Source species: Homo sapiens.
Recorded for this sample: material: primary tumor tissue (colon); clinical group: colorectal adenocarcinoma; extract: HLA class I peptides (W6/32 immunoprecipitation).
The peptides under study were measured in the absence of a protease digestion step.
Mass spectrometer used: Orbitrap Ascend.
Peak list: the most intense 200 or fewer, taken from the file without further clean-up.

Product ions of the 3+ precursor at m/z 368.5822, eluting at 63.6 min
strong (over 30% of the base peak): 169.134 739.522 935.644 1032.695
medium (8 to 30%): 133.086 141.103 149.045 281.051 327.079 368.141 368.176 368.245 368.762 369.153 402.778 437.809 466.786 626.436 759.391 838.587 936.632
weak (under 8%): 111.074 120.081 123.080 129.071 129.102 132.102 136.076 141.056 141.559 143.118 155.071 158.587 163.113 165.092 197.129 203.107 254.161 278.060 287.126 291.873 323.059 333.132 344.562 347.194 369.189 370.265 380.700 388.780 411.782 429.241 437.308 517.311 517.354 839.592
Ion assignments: 132.102 is y1+, 141.103 is a2+, 169.134 is int(PV-CO), 197.129 is int(PV), 254.161 is int(RP), 370.265 is y6++, 626.436 is y5+, 739.522 is y6+, 838.587 is y7+, 839.592 is y7+ iso1, 935.644 is y8+, 1032.695 is y9+
Interpretation: APPVLKRPIL
Reliability: very high, 99%
Modified residues: none; Elemental formula: C53H94N14O11; Monoisotopic mass: 1102.7226 Da; Precursor error: +1.9 ppm; Explained intensity: 53%; Measured neutral mass: 1102.725 Da; Order not shown by the fragments: K6-I9